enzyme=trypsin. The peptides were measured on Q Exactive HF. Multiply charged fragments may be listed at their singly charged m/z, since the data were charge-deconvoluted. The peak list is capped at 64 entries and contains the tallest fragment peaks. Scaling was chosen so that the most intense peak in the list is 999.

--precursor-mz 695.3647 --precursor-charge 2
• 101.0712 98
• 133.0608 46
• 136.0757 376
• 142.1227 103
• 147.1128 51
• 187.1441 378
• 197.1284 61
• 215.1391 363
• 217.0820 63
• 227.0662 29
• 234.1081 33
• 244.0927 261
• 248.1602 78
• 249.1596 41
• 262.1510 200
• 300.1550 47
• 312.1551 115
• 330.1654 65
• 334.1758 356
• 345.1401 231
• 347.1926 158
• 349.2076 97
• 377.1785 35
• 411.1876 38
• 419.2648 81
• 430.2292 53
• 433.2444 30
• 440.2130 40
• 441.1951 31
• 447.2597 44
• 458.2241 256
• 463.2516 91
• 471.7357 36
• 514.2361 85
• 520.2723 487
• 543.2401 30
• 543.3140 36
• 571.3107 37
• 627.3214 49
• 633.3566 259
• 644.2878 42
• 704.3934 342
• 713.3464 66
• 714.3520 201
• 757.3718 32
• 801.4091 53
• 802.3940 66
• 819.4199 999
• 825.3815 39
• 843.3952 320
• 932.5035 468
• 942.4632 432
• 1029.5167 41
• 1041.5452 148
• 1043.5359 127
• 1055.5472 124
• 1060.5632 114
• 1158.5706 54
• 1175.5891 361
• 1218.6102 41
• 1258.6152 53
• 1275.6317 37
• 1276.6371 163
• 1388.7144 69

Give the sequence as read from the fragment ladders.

Precursor: m/z 695.3647; charge: 2+; neutral mass: 1388.715 Da.

The y-ion series, read from the C-terminus, with a start of 19.018 (water plus a proton):
y1 147.1128: +128.0950 = K
y2 248.1602: +101.0474 = T
y3 349.2076: +101.0474 = T
y4 463.2516: +114.0440 = N
y5 520.2723: +57.0207 = G
y6 633.3566: +113.0843 = L/I
y7 704.3934: +71.0368 = A
y8 819.4199: +115.0265 = D
y9 932.5035: +113.0836 = L/I
y10 1060.5632: +128.0597 = Q
y11 1175.5891: +115.0259 = D
y12 1276.6371: +101.0480 = T
From the last y ion to the intact peptide (MH+): 113.09 = L/I

The b series goes from the N-terminus, and its starting value is a proton (1.007):
b2 215.1391: +214.1318 = a gap (could be L/I + T, in either order)
b3 330.1654: +115.0263 = D
b4 458.2241: +128.0587 = Q
b5 571.3107: +113.0866 = L/I
b(n) 757.3718: +186.0611 = a gap (could be W, or A + D, or E + G, in either order)

With a calculated mass of 1388.715 Da, ITDQIDAIGNTTK is the matched peptide. The steps do not tell L from I, so the letters chosen there are not shown by the ladders.

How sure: very strong
Assigned peaks: 101.0712: immonium Q, 147.1128: y1, 187.1441: a2, 197.1284: b2-H2O, 215.1391: b2, 217.0820: int. TD, 244.0927: int. DQ, 248.1602: y2, 300.1550: int. IDA, 312.1551: b3-H2O, 330.1654: b3, 345.1401: int. TDQ, 349.2076: y3, 430.2292: a4, 440.2130: b4-H2O, 441.1951: b4-NH3, 458.2241: b4, 463.2516: y4, 520.2723: y5, 543.3140: a5, 571.3107: b5, 633.3566: y6, 704.3934: y7, 757.3718: b7, 801.4091: y8-H2O, 802.3940: y8-NH3, 819.4199: y8, 932.5035: y9, 1043.5359: y10-NH3, 1060.5632: y10, 1158.5706: y11-NH3, 1175.5891: y11, 1258.6152: y12-H2O, 1276.6371: y12